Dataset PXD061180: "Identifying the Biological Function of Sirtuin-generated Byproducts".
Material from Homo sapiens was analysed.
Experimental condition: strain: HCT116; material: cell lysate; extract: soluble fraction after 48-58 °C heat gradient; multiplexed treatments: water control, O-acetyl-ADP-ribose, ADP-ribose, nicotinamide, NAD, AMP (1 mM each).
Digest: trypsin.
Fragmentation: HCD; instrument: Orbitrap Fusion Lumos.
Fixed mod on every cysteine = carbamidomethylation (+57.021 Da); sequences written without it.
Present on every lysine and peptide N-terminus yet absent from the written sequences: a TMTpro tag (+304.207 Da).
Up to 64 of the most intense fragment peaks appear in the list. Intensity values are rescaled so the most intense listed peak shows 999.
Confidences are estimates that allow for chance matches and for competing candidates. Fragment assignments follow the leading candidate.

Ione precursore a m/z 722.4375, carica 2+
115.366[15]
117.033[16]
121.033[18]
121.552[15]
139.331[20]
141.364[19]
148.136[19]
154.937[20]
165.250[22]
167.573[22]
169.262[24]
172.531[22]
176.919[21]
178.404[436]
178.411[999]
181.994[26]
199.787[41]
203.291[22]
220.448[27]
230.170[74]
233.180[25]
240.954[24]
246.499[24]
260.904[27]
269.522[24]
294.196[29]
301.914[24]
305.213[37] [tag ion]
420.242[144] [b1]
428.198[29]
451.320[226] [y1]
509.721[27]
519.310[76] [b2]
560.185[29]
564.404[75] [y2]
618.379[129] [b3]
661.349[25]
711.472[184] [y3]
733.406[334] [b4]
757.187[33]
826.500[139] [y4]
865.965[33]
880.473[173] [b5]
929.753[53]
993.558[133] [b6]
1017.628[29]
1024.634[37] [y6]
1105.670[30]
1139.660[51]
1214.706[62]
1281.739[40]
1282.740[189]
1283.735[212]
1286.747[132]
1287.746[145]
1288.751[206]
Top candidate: DVVDFLK [0.99]
Modifications: only the fixed ones
Calculated mass: 1442.8630 Da
Bond coverage: 6 of 6
Species: Homo sapiens
Observed mass: 1442.860 Da